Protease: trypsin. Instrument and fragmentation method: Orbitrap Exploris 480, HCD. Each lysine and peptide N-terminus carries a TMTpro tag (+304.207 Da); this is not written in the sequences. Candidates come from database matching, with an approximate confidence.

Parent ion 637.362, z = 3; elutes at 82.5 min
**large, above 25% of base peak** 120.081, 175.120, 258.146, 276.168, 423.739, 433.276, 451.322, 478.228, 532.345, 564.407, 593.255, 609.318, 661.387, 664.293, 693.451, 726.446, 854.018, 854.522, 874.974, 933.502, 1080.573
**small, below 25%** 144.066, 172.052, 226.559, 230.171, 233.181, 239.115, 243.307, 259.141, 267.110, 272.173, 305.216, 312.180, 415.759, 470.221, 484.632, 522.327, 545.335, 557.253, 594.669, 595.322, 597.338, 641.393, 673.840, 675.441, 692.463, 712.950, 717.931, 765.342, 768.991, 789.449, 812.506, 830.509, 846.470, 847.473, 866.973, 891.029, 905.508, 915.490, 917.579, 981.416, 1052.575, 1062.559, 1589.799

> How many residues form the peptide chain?
Its length is 11 residues.

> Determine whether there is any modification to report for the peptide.
Nope.

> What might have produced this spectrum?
{"QVEQGSFHELK": "99%"}

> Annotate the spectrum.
[(564.407, "y(2)"), (451.322, "y(1)"), (693.451, "y(3)"), (661.387, "b(3)"), (933.502, "b(6)"), (1080.573, "b(7)"), (532.345, "b(2)"), (609.318, "b(8)(2+)"), (120.081, "imm(F)"), (433.276, "b(1)"), (673.840, "b(9)(2+)"), (915.490, "b(6)-H2O"), (305.216, "whole tag"), (1062.559, "b(7)-H2O"), (812.506, "y(4)-H2O"), (830.509, "y(4)"), (675.441, "y(3)-H2O"), (415.759, "y(4)(2+)"), (1052.575, "a(7)"), (267.110, "int. HE"), (239.115, "int. HE-CO"), (789.449, "b(4)"), (905.508, "a(6)"), (847.473, "b(5) iso1"), (846.470, "b(5)")]

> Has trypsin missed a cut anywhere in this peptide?
No missed sites.

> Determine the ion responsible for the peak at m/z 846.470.
m/z 846.470 is labelled b(5), which refers to the first 5 residues (QVEQG), charge 1+.